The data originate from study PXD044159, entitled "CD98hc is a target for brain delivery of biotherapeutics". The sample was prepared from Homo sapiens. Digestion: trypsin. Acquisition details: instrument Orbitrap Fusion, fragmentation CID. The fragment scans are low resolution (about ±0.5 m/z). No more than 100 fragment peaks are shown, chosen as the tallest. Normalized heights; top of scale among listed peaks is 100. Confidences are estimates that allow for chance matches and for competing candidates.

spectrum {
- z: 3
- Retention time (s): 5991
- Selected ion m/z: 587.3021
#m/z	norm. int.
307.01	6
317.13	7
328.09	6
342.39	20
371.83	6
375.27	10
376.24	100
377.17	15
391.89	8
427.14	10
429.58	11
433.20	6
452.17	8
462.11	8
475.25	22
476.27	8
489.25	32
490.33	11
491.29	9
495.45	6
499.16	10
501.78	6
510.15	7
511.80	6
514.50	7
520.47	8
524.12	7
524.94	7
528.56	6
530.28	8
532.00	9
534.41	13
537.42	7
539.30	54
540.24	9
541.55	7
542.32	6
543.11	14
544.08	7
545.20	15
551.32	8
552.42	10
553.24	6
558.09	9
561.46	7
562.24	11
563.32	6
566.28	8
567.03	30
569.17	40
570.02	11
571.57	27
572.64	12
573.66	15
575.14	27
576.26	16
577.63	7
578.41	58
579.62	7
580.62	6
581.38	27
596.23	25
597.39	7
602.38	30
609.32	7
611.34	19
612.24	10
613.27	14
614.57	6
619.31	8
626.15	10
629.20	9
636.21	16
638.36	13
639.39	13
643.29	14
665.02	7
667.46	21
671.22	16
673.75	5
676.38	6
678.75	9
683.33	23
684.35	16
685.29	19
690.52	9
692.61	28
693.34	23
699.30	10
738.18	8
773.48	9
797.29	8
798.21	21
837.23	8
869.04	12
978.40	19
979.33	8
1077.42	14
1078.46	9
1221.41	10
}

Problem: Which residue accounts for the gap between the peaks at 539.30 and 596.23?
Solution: The gap is 56.93, which matches glycine (G), residue mass 57.02.

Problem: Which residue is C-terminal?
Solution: That is lysine (K).

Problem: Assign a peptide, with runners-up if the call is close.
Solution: VDLVDESGYVSGYK[TMT6plex]
Reliability: very strong, 99%

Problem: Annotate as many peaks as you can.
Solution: b3 = 328.09 | y4^2 = 342.39 | y1 = 376.24 | y1 isotope = 377.17 | y5^2 = 391.89 | b4 = 427.14 | y7^2 = 501.78 | b10-H2O^2 = 530.28 | y2 = 539.30 | y2 isotope = 540.24 | y8^2 = 545.20 | y3-H2O = 578.41 | precursor-H2O^3 = 581.38 | y3 = 596.23 | y3 isotope = 597.39 | b12-H2O^2 = 602.38 | b12^2 = 611.34 | a6 = 643.29 | y10^2 = 667.46 | b6 = 671.22 | y4 = 683.33 | y12^2 = 773.48 | b8-H2O = 797.29 | b9 = 978.40 | b9 isotope = 979.33 | b10 = 1077.42 | b10 isotope = 1078.46

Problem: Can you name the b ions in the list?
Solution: b3, b4, b6, b9, b10 and b12.

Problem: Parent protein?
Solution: Tubulin polymerization-promoting protein (TPPP, O94811), residues 193 to 206.